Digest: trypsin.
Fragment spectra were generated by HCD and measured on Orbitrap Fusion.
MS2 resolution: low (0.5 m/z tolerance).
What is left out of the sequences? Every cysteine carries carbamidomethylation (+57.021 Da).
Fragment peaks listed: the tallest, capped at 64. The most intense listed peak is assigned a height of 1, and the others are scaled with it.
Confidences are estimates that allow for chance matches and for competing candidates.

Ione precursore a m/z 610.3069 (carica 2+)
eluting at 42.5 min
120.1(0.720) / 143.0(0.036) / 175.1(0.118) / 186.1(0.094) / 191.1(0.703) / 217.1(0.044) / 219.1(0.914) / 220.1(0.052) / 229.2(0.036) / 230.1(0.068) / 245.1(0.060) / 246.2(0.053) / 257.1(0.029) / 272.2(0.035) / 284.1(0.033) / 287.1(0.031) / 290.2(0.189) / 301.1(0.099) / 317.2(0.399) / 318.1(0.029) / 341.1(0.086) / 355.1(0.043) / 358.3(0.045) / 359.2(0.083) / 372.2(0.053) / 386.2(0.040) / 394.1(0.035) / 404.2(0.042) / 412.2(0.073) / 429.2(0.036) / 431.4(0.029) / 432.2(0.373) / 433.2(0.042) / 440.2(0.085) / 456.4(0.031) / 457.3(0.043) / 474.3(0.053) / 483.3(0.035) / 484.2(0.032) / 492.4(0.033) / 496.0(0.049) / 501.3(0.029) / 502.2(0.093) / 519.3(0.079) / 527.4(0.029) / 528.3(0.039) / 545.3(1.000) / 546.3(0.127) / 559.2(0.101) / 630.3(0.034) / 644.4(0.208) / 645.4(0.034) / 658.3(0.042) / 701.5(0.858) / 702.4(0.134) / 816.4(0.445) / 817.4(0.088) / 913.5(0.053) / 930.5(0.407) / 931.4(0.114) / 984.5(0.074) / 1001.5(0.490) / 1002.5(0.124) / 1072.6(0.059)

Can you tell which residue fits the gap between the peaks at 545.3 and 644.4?
The two peaks differ by 99.1; this matches valine (V), residue mass 99.1.

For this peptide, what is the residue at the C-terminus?
Arginine [R].

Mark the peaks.
y(1) = 175.1; a(2) = 191.1; b(2) = 219.1; y(2)-NH3 = 229.2; y(2) = 246.2; b(3)-H2O = 272.2; b(3) = 290.2; y(3) = 317.2; b(4)-H2O = 386.2; b(4) = 404.2; y(4) = 432.2; y(4) isotope = 433.2; b(5)-NH3 = 502.2; b(5) = 519.3; y(5)-H2O = 527.4; y(5)-NH3 = 528.3; y(5) = 545.3; y(5) isotope = 546.3; b(6)-NH3 = 559.2; y(6) = 644.4; y(6) isotope = 645.4; b(7)-NH3 = 658.3; y(7) = 701.5; y(7) isotope = 702.4; y(8) = 816.4; y(8) isotope = 817.4; y(9)-NH3 = 913.5; y(9) = 930.5; y(9) isotope = 931.4; y(10)-NH3 = 984.5; y(10) = 1001.5; y(10) isotope = 1002.5; y(11) = 1072.6

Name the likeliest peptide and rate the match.
FAANDGVIDAAR (high, 99%)

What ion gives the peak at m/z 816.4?
The identity of the m/z 816.4 peak is y(8): the last 8 residues (DGVIDAAR), charge 1+.